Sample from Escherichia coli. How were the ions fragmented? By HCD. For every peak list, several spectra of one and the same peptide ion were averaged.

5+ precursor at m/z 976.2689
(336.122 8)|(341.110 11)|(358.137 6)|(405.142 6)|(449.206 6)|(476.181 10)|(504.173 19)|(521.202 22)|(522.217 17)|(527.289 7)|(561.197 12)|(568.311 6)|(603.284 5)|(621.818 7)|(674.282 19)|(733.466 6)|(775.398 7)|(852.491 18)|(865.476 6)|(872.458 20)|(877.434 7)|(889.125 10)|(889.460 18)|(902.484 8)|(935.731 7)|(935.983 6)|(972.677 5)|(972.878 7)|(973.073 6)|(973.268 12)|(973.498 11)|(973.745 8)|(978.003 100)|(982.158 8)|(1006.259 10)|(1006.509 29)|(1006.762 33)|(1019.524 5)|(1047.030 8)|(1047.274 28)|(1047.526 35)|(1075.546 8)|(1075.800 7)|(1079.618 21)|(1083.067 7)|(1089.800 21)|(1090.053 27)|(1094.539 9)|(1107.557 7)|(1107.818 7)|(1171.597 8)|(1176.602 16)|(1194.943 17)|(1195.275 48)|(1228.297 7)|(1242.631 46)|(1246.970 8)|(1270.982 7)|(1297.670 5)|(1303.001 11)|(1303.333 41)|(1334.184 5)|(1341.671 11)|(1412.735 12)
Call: GYDN(deam)AGLYDPAGVGGTHVMYVLHHADKPN(deam)LYHGLPENPEISETVK [fairly confident, 90%]
PTMs: deamidation on N4 and deamidation on N29
Elemental formula: C218H322N56O70S
Calculated monoisotopic mass: 4876.3079 Da
Intensity explained: 33%
Order not shown by the fragments: G1-D3, N4-Y8, A11-G12, G14-H24, A25-K27, P28-Y31, G33-L34, P35-N37, P38-K45
Assignments: b3 336.122 | int(GLYD) 449.206 | b5-H2O 504.173 | b6-H2O 561.197 | y11^2+ 621.818 | b7-H2O 674.282 | y14^2+ 775.398 | y8 902.484 | precursor-H2O^5+ 972.677 | precursor-NH3^5+ 972.878 | precursor-NH3^5+ isotope 973.073 | precursor-NH3^5+ 2nd isotope 973.268 | y18^2+ 1019.524 | y21^2+ 1176.602 | y32^3+ 1195.275 | y33^3+ 1228.297 | y11 1242.631 | y35^3+ 1270.982 | y36^3+ 1303.333 | y37^3+ 1341.671 | y13 1412.735